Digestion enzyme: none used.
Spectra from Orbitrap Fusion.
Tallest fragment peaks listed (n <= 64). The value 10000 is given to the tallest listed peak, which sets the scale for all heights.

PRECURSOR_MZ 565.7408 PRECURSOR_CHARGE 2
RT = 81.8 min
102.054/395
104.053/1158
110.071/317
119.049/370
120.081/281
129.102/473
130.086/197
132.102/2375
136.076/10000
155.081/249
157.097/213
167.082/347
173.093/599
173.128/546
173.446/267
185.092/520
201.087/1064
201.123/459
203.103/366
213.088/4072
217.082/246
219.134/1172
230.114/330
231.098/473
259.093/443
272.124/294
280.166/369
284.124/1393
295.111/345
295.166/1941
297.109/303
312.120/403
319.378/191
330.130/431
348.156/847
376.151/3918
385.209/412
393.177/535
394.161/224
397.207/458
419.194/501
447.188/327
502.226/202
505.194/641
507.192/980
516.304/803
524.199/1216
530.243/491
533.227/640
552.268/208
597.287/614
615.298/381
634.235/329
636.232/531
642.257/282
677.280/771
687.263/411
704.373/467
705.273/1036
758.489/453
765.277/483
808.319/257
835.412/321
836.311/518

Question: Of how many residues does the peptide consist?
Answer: Its length is 9 residues.

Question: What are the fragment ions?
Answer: 102.05 -> a1; 104.05 -> imm M; 132.10 -> y1; 136.08 -> imm Y; 173.09 -> internal-EA-28; 185.09 -> internal-PD-28; 201.09 -> internal-EA; 213.09 -> internal-PD; 231.10 -> a2; 259.09 -> b2; 284.12 -> internal-APD; 295.11 -> internal-YM; 295.17 -> y2; 312.12 -> b3-18; 330.13 -> b3; 376.15 -> internal-PDY; 447.19 -> internal-APDY; 507.19 -> internal-PDYM; 524.20 -> b5-18; 677.28 -> a6; 687.26 -> b6-18; 705.27 -> b6; 808.32 -> a7; 836.31 -> b7

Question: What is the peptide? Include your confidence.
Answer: EEAPDYMYL, probability 0.99